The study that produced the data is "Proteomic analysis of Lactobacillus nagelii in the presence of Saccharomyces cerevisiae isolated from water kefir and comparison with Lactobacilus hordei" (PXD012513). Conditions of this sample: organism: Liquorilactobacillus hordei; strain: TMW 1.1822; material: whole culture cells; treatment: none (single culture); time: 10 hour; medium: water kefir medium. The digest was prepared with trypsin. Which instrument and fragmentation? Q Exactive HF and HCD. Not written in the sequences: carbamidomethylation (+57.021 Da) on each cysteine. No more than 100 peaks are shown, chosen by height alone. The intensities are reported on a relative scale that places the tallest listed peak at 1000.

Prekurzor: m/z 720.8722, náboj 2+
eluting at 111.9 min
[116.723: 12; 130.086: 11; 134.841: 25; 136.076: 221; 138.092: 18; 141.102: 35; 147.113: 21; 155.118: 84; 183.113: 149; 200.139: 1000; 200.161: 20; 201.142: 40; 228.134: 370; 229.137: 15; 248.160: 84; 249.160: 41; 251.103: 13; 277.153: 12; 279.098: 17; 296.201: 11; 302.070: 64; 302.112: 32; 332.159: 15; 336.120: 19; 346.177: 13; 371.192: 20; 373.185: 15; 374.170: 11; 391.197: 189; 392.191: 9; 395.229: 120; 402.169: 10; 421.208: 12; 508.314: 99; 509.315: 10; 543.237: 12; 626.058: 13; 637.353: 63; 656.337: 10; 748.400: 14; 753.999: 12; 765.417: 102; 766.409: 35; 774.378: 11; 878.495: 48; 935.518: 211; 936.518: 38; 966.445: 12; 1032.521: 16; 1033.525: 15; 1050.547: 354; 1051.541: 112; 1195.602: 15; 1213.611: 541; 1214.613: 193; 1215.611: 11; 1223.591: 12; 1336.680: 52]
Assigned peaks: y1 at 147.113, y2 at 248.160, y3 at 395.229, y4 at 508.314, y5 at 637.353, y6 at 765.417, y7 at 878.495, y8 at 935.518, y9 at 1050.547, y10 at 1213.611, b2 at 228.134, b3 at 391.197, y1-NH3 at 130.086, y10-H2O at 1195.602, b3-H2O at 373.185, b3-NH3 at 374.170, a2 at 200.139, internal LY-CO at 249.160, internal YD-CO at 251.103, internal LY at 277.153, internal YD at 279.098, internal YDG at 336.120, internal LQE at 371.192, immonium Y at 136.076, a2 isotope at 201.142, b2 isotope at 229.137, y4 isotope at 509.315, y8 isotope at 936.518, y9 isotope at 1051.541, y10 isotope at 1214.613, y10 2nd isotope at 1215.611
Candidate peptides:
  NLYDGLQELFTK (prob. 99%)
Modified residues: none
Formula: C66H101N15O21
Precursor mass error: +0.1 ppm
Matched intensity: 85%
Bonds covered: 10 of 11
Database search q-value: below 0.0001